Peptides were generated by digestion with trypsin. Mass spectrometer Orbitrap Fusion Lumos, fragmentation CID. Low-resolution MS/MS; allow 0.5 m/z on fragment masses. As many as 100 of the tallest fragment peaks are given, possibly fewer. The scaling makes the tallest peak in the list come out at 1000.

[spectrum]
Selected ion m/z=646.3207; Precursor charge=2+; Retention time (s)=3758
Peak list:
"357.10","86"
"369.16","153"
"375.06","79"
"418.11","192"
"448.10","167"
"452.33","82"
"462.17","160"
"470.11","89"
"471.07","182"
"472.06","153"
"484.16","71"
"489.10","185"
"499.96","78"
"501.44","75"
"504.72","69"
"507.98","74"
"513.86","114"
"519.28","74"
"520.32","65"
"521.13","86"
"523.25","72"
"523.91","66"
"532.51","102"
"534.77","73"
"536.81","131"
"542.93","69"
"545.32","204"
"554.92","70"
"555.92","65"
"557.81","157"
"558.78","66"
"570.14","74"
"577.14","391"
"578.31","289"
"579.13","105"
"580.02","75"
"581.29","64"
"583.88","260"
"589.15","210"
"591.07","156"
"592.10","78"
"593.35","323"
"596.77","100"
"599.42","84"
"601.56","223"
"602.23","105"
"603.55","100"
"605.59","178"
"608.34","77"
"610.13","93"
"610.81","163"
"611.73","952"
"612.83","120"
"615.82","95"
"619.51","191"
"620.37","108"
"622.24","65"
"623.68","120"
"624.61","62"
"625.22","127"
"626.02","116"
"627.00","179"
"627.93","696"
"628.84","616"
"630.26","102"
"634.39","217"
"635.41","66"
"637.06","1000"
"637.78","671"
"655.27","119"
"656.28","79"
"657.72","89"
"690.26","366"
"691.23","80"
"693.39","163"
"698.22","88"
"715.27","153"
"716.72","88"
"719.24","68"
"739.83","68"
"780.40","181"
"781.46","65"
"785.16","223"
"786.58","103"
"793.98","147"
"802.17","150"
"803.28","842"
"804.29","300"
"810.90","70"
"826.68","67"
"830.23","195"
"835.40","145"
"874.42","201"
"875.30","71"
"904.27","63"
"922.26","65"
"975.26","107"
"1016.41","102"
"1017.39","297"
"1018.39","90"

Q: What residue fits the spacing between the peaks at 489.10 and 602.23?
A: The gap is 113.13, which matches leucine or isoleucine (L/I), residue mass 113.08.

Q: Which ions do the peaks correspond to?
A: y3 375.06; y4 462.17; y5 577.14; y6 690.26; y7 803.28; y8 874.42; y10++ 545.32; b4 418.11; b5 489.10; b6 602.23; b7 715.27; b8 830.23; b10 1016.41; y3-H2O 357.10; b5-H2O 471.07; b7-NH3 698.22; p-H2O++ 637.06; y6 iso1 691.23; y7 iso1 804.29; y8 iso1 875.30

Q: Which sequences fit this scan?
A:
* DSNTALLDSVEK: very strong

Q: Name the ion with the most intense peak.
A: m/z: 637.06 | Ion: p-H2O++ | Description: the whole peptide after loss of water